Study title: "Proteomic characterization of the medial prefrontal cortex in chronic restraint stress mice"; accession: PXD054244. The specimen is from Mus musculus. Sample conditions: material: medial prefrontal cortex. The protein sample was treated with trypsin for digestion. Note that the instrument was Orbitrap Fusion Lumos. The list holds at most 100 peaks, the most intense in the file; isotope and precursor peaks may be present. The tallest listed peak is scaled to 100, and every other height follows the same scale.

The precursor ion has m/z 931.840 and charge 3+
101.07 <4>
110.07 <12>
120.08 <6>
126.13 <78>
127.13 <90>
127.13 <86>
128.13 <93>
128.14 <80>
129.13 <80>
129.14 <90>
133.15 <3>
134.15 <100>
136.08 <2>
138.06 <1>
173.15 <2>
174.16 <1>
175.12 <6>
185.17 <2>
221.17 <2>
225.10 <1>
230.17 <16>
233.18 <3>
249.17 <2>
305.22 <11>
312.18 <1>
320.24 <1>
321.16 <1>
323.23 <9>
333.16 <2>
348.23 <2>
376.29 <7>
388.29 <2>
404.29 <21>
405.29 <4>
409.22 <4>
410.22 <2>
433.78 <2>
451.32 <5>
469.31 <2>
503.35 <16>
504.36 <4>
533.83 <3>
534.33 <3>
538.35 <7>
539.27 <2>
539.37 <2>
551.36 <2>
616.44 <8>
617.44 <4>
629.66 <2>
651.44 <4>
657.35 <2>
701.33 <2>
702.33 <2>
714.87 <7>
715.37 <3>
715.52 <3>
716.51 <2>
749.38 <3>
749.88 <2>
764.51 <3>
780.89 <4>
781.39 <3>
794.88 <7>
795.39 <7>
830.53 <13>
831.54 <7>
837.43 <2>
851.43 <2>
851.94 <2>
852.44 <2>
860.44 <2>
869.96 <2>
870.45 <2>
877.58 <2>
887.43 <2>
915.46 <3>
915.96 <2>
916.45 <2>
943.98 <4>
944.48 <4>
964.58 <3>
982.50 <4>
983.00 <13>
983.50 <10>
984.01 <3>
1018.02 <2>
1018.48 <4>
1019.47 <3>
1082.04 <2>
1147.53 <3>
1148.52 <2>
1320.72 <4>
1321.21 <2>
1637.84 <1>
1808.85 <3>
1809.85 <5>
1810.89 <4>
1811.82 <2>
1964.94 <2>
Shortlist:
- (tmtpro)-VVIVDPETGK(tmtpro)EMSVYEAYR, 0.99
PTMs: a TMTpro tag on the N-terminus and a TMTpro tag on K10
Formula: C113[13C]14H203N25[15N]4O38S
Matched intensity: 78%
Bond coverage: 11 of 18
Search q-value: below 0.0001
Protein: Plectin (Plec, Q9QXS1)
Species: Mus musculus
Order taken from the database: P6-K10, S13-V14, Y15-E16, A17-Y18
Peak labels:
126.13	reporter ion
127.13	reporter ion
127.13	reporter ion
128.13	reporter ion
128.14	reporter ion
129.13	reporter ion
129.14	reporter ion
133.15	reporter ion
134.15	reporter ion
136.08	immonium Y
175.12	y1
305.22	cleaved tag
321.16	y2-NH3
376.29	a1
404.29	b1
405.29	b1 13C
409.22	y3
503.35	b2
504.36	b2 13C
616.44	b3
617.44	b3 13C
701.33	y5
702.33	y5 13C
715.52	b4
830.53	b5
831.54	b5 13C
860.44	y12-H2O^2+
887.43	y7
982.50	y14^2+
1018.48	y8
1147.53	y9